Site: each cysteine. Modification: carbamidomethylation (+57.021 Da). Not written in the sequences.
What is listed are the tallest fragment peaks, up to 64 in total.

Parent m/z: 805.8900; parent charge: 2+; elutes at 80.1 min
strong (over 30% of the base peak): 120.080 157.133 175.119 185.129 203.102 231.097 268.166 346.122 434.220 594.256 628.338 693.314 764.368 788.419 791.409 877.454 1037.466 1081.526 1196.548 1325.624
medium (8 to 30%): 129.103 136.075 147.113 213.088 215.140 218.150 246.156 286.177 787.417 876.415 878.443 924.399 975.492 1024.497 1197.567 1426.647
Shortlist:
#1 ALTEDGFLAVCSEAK - confident, 99%
Formula: C69H111N17O25S
Calculated monoisotopic mass: 1609.7658 Da
Error: -0.2 ppm
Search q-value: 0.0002
Taxon: Rattus norvegicus
Matched peaks: 147.113 -> y1, 218.150 -> y2, 434.220 -> y4, 594.256 -> y5, 693.314 -> y6, 764.368 -> y7, 877.454 -> y8, 1024.497 -> y9, 1081.526 -> y10, 1196.548 -> y11, 1325.624 -> y12, 1426.647 -> y13, 185.129 -> b2, 286.177 -> b3, 129.103 -> y1-H2O, 268.166 -> b3-H2O, 157.133 -> a2, 203.102 -> int. TE-CO, 213.088 -> int. TE-H2O, 215.140 -> int. LT, 231.097 -> int. TE, 346.122 -> int. TED, 120.080 -> imm(F)

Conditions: Derived from Rattus norvegicus. Experimental condition: material: neonatal cardiomyocyte and sympathetic neuron co-culture cells; treatment: co-culture with sympathetic stellate neurons. Protease used: trypsin. MS used: Q Exactive.